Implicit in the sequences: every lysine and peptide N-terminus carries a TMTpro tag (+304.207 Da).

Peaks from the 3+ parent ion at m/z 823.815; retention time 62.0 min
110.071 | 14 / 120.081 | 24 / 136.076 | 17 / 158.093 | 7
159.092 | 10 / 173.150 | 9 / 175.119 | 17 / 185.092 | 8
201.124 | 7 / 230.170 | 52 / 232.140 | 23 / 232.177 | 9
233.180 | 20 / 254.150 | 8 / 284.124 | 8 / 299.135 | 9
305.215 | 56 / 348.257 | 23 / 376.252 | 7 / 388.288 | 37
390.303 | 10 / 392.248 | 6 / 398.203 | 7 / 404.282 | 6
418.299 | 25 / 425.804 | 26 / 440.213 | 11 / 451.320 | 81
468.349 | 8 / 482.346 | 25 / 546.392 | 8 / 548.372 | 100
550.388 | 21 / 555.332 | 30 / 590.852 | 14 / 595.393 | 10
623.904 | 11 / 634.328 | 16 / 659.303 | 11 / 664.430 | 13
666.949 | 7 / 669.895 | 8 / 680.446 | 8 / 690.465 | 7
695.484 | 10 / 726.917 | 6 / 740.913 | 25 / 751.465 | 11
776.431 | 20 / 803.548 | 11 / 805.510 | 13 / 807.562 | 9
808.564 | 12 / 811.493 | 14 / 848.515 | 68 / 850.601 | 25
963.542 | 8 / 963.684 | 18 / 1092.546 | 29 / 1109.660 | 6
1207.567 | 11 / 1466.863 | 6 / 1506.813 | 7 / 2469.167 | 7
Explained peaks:
m/z 159.092: Imm-W
m/z 305.215: whole tag
m/z 348.257: a1
m/z 376.252: b1
m/z 451.320: y1
m/z 548.372: y2
m/z 555.332: b4(2+)
m/z 590.852: b5(2+)
m/z 740.913: b7(2+)
m/z 776.431: b8(2+)
m/z 805.510: y5
m/z 1109.660: b4
Suggested sequence: AKWDAWNALGSLPK
Estimated probability: 99%
PTMs: only the fixed ones | Molecular formula: C97[13C]21H184N22[15N]6O28 | Monoisotopic mass: 2468.4362 Da | Cleavages seen: 8 of 13 | Protein match: Enoyl-CoA delta isomerase 2 (ECI2, O75521) | Precursor neutral mass: 2468.423 Da | Order not shown by the fragments: K2-D4, W6-N7, G10-L12

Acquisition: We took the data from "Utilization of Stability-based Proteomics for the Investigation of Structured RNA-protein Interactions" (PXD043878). The sample derives from Homo sapiens. Experimental condition: strain: LNCaP; material: nuclear lysate. Enzyme used for proteolysis: trypsin. Acquisition details: instrument Orbitrap Exploris 480, fragmentation HCD.